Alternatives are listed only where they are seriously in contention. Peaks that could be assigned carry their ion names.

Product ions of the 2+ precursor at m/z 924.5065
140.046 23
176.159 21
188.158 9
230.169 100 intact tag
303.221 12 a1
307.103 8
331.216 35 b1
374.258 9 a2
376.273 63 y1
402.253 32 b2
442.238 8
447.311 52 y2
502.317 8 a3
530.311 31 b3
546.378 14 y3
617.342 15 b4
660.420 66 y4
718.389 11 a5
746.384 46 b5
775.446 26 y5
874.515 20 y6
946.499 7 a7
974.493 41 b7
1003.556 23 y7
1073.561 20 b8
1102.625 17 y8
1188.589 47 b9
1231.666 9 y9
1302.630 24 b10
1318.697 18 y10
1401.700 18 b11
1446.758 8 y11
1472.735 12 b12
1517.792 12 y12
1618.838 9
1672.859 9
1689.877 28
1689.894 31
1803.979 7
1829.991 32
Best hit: [+229.1629]-TAQSEVEVDNVAK[+229.1629], 99%
Monoisotopic mass: 1847.0042 Da
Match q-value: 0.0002
Protein's organism: Nematostella vectensis
Stretches of unproven order: none

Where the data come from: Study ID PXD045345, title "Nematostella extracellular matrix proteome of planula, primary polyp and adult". Organism: Nematostella vectensis. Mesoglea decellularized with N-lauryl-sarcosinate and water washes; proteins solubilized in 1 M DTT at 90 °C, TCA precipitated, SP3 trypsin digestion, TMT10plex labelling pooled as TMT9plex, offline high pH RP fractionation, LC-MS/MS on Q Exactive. The sample: material: decellularized mesoglea (extracellular matrix). Cleaved with trypsin. Recorded on Q Exactive.